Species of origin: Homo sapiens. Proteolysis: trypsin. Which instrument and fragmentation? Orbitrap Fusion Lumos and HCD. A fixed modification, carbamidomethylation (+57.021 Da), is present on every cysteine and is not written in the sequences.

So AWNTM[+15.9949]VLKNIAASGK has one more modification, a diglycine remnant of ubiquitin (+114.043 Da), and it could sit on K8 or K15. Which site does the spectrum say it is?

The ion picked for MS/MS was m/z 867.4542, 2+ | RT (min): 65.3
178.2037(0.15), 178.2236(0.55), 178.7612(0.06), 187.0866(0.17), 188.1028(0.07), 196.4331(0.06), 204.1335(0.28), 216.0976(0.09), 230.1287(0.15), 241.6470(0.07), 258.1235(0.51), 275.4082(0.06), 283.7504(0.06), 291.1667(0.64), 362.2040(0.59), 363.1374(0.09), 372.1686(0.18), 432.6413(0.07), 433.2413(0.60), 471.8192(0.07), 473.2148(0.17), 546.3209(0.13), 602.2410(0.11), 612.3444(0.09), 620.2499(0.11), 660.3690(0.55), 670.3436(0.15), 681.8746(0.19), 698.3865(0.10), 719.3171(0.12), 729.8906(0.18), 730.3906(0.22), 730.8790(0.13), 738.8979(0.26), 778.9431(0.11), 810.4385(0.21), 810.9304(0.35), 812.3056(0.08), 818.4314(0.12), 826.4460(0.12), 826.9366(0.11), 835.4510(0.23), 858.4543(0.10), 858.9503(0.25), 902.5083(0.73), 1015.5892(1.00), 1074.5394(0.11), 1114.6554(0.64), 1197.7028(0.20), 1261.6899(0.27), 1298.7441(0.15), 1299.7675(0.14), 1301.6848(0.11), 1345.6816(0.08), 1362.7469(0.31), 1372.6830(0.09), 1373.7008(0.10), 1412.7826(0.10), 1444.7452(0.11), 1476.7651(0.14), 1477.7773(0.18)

The modification resides on K8; written in full, AWNTM[+15.9949]VLK[+114.0429]NIAASGK. Compatible with y3 at 291.1667, y4 at 362.2040 and y5 at 433.2413: K8. Not compatible: K15.

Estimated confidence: near certain
Ion assignments: 188.10 [int NT-28]; 204.13 [y2]; 216.10 [int NT]; 230.13 [a2]; 258.12 [b2]; 291.17 [y3]; 362.20 [y4]; 372.17 [b3]; 433.24 [y5]; 473.21 [b4]; 546.32 [y6]; 602.24 [b5-18]; 620.25 [b5]; 660.37 [y7]; 681.87 [y12(2+)]; 719.32 [b6]; 729.89 [y13-18(2+)]; 730.39 [y13-17(2+)]; 738.90 [y13(2+)]; 835.45 [p-64(2+)]; 858.45 [p-18(2+)]; 858.95 [p-17(2+)]; 902.51 [y8]; 1015.59 [y9]; 1074.54 [b8]; 1114.66 [y10]; 1197.70 [y11-64]; 1261.69 [y11]; 1298.74 [y12-64]; 1301.68 [b10]; 1362.75 [y12]; 1412.78 [y13-64]; 1476.77 [y13]; 1477.78 [y13 iso1]